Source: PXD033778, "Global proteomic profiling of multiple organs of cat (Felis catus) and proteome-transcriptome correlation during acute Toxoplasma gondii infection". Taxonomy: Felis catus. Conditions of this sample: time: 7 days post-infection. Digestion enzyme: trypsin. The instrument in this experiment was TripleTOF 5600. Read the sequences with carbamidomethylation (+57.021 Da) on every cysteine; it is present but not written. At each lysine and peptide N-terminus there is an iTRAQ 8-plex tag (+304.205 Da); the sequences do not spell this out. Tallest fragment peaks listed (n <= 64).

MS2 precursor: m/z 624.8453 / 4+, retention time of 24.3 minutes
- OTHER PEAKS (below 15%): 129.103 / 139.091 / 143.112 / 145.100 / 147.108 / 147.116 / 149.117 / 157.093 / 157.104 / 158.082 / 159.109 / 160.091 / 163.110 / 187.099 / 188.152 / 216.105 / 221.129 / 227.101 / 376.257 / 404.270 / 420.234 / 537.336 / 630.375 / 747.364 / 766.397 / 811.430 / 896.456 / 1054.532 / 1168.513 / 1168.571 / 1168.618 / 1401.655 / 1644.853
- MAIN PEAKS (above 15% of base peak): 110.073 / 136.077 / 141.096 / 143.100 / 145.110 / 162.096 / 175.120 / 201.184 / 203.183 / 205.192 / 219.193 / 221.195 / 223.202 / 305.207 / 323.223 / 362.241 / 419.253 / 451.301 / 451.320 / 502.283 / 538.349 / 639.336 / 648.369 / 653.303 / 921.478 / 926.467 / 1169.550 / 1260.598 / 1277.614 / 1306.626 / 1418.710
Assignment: GGTQYDQNHIILNTVSK
Probability correct: 99%
Elemental formula: C95[13C]14H178N30[15N]2O34 | Calculated monoisotopic mass: 2495.3594 Da | Explained intensity: 35% | Bonds covered: 13 of 16 | Measured neutral mass: 2495.352 Da | Residues whose order the peaks leave open: T3-Q4, N13-V15
Explained peaks:
y1: 451.32
y2: 538.35
b1: 362.24
b2: 419.25
b4: 648.37
b5: 811.43
b6: 926.47
b7: 1054.53
b8: 1168.57
b9++: 653.30
b10: 1418.71
b11++: 766.40
b12: 1644.85
b10-NH3: 1401.66
b14-H2O++: 921.48
Imm-H: 110.07
Imm-Y: 136.08